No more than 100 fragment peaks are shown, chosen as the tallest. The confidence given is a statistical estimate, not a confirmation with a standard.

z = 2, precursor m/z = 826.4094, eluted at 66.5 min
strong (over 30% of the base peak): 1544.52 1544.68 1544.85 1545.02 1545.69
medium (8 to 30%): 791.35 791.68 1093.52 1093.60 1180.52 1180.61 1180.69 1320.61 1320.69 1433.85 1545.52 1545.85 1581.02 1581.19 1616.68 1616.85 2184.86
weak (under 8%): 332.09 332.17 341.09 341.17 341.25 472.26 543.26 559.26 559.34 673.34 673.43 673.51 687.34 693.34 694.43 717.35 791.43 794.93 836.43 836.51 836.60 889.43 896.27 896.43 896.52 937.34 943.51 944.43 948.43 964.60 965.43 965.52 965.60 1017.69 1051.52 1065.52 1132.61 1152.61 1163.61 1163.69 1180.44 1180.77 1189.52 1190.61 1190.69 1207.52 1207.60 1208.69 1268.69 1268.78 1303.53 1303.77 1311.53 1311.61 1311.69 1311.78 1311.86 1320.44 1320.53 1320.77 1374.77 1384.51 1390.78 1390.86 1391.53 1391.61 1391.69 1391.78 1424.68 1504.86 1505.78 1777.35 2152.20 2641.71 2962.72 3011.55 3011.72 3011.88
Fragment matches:
* 332.17 = y3
* 673.43 = y6
* 836.43 = y7
* 965.52 = y8
* 1180.61 = y10
* 1311.78 = y11
* 1424.68 = y12
* 341.17 = b3
* 472.26 = b4
* 687.34 = b6
* 1207.60 = b10
* 1320.69 = b11
* 1391.69 = b12
* 948.43 = y8-17
* 1163.61 = y10-17
* 1189.52 = b10-18
* 1190.61 = b10-17
* 1303.53 = b11-17
* 1374.77 = b12-17
* 1065.52 = a9
* 1093.52 = y9 or b9
* 1208.69 = b10+i
Interpretation: (cam)-IGLMSQEYNNIANK [0.40]; another sequence or form [0.60]

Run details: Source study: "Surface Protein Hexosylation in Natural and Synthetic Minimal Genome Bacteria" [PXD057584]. Organisms in this study: Mycoplasmoides genitalium G37 and Mycoplasma mycoides subsp. capri str. GM12. The proteins had been digested by trypsin. Instrument: LTQ Orbitrap Velos Pro. Low-resolution MS/MS; allow 0.5 m/z on fragment masses.